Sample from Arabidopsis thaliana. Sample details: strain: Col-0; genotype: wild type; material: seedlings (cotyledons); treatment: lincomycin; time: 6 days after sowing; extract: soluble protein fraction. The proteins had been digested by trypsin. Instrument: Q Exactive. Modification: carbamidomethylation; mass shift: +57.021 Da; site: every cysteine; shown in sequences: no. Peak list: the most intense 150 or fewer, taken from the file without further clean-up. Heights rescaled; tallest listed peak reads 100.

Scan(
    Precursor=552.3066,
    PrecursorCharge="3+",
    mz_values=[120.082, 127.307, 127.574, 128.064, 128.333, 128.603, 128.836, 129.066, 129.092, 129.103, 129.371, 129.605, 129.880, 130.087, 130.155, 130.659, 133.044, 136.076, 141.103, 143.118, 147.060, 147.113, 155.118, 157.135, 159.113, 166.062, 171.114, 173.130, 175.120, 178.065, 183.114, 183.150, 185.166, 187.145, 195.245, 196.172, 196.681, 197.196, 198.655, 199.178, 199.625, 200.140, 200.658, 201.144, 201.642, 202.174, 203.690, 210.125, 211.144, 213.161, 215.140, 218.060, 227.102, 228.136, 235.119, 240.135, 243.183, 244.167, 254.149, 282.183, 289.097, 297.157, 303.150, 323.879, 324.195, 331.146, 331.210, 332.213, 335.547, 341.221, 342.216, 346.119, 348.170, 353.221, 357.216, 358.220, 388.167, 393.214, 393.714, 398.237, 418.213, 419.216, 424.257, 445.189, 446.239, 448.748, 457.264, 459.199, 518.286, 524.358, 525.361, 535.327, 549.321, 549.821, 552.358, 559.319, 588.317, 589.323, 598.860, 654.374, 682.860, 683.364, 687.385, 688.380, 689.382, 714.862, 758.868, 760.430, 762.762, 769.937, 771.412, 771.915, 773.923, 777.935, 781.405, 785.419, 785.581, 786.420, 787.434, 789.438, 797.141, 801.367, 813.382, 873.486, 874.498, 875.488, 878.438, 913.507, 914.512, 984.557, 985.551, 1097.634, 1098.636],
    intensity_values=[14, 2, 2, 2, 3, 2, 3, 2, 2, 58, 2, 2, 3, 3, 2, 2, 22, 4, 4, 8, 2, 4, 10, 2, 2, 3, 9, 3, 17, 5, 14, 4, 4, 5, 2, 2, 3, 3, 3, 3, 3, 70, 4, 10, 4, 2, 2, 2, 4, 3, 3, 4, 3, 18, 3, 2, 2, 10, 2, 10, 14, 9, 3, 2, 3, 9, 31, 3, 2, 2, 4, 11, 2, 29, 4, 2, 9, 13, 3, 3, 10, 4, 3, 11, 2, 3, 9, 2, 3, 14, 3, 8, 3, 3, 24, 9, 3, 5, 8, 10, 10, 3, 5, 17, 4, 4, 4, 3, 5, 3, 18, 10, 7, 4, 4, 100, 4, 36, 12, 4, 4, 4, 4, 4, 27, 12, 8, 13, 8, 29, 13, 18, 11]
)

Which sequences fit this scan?
- LGCQVIAKPELDGVR, very strong, 99%

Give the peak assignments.
133.044 is imm(C(cam)) | 143.118 is a2 | 171.114 is b2 | 175.120 is y1 | 303.150 is a3 | 331.146 is b3 | 331.210 is y3 | 332.213 is y3 M+1 | 341.221 is int. QVI | 346.119 is int. GCQ | 388.167 is int. CQV | 393.214 is y7++ | 393.714 is y7++ M+1 | 445.189 is int. GCQV | 446.239 is y4 | 448.748 is y8-NH3++ | 457.264 is y8++ | 459.199 is b4 | 549.321 is y10++ | 549.821 is y10++ M+1 | 559.319 is y5 | 598.860 is y11++ | 654.374 is y12-NH3++ | 682.860 is b13-NH3++ | 683.364 is b13-NH3++ M+1 | 771.412 is y14++ | 771.915 is y14++ M+1 | 785.419 is y7 | 786.420 is y7 M+1 | 913.507 is y8 | 914.512 is y8 M+1 | 984.557 is y9 | 1097.634 is y10 | 1098.636 is y10 M+1